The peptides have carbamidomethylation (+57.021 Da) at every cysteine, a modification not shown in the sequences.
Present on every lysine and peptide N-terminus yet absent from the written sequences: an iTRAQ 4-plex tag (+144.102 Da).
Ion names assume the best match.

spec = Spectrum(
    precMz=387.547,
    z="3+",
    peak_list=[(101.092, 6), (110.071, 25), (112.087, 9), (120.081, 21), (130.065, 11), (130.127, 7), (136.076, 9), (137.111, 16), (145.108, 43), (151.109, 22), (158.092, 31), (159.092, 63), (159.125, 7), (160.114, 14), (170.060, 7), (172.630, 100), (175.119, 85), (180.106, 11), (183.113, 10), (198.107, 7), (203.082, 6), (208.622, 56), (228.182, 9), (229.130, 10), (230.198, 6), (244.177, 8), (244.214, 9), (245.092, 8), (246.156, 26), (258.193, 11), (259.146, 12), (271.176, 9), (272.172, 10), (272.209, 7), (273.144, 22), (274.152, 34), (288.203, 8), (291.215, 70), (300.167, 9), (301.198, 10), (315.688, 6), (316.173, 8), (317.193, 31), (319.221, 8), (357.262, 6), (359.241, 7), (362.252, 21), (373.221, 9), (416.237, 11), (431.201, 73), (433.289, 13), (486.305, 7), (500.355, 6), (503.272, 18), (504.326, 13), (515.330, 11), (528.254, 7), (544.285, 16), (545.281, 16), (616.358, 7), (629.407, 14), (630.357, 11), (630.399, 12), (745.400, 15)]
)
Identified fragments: 175.119 is y1; 246.156 is y2; 317.193 is y3; 503.272 is y4; 616.358 is y5; 745.400 is y6; 151.109 is b1^2; 416.237 is b2; 208.622 is b2^2; 545.281 is b3; 273.144 is b3^2; 158.092 is y1-NH3; 229.130 is y2-NH3; 300.167 is y3-NH3; 528.254 is b3-NH3; 112.087 is immonium R-NH3; 159.092 is immonium W; 145.108 is whole tag
Ranking:
* RN(deam)ELWAAR, probability 0.99
Mods: deamidation on N2
Molecular formula: C48[13C]3H81N16[15N]O14
Intensity explained: 41%
Bonds covered: 7 of 7
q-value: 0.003
Protein: Probable D-lactate dehydrogenase, mitochondrial (Ldhd, Q7TNG8)
Position in protein: 340-347
Protein's organism: Mus musculus
Residues whose order the peaks leave open: none

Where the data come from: The sample was sourced from Mus musculus. Experimental condition: material: sperm; itraq mix: Cmtm4 knockout and wild type. Enzymatic digestion was performed using trypsin. Instrument of acquisition: Q Exactive.